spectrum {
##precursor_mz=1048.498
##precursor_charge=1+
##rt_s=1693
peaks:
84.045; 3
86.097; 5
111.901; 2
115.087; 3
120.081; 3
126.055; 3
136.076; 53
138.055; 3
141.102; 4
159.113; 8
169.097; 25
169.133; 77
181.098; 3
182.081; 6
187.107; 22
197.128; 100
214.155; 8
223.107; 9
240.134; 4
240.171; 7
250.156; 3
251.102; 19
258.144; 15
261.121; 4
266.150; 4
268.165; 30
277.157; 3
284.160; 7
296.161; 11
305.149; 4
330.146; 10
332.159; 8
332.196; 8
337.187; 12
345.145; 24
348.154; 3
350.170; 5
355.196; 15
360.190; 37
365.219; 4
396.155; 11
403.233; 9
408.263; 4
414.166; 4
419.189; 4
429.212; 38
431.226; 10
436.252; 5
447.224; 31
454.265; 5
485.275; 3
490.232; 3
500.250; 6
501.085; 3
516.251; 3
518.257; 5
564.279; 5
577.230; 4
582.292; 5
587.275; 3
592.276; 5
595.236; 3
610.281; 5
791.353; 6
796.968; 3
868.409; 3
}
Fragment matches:
182.081 y1
345.145 y2
595.236 y4
791.353 y6
187.107 b2
258.144 b3
355.196 b4
454.265 b5
414.166 y3-H2O
577.230 y4-H2O
337.187 b4-H2O
436.252 b5-H2O
159.113 a2
268.165 VAP internal
332.159 VYS-H2O internal
350.170 VYS internal
360.190 PVY internal
431.226 APVY internal
447.224 PVYS internal
610.281 PVYSY internal
136.076 Y immonium
Possible identities:
* SVAPVYSYY - near certain, 99%
PTMs: none
Elemental formula: C51H69N9O15
Theoretical neutral mass: 1047.4913 Da
Share of listed intensity explained: 41%
Protein match: Adipocyte enhancer-binding protein 1 (AEBP1, Q8IUX7)
Position in protein: 541-549
Taxon: Homo sapiens
Observed mass: 1047.491 Da
Order taken from the database: S1-V2, Y6-S7

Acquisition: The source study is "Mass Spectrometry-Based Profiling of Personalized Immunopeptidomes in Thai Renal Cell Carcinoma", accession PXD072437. Material from Homo sapiens was analysed. The peptides were analyzed without enzymatic digestion. Instrument used: Q Exactive HF.